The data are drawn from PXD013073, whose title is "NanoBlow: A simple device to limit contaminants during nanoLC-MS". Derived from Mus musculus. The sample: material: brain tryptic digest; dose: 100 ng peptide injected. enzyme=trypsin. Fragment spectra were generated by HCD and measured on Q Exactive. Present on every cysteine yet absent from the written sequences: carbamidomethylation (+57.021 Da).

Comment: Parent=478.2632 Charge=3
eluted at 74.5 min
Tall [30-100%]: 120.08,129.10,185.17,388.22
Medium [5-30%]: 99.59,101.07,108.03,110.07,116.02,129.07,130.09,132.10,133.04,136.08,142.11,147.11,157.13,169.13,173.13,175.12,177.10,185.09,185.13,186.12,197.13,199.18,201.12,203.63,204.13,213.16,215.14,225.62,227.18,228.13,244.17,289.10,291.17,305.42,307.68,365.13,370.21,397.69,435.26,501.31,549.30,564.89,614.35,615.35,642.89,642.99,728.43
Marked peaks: 147.11 = y(1) +K, 204.13 = y(2) +G, 291.17 = y(3) +S, 388.22 = y(4) +P, 501.31 = y(5) +L, 615.35 = y(6) +N, 728.43 = y(7) +L, 213.16 = b(2) +VL, 129.10 = y(1)-H2O, 130.09 = y(1)-NH3, 186.12 = y(2)-H2O, 370.21 = y(4)-H2O, 185.17 = a(2), 185.09 = PS internal, 228.13 = LN internal, 289.10 = CQ internal, 365.13 = GFC internal, 101.07 = immonium Q, 120.08 = immonium F, 133.04 = immonium C(cam)
What it could be:
- VLGFCQLNLPSGK (confidence 0.99)
Theoretical neutral mass: 1431.7544 Da | Cleavages seen: 8 of 12 | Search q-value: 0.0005 | Precursor neutral mass: 1431.768 Da | Order taken from the database: V1-L2, G3-Q6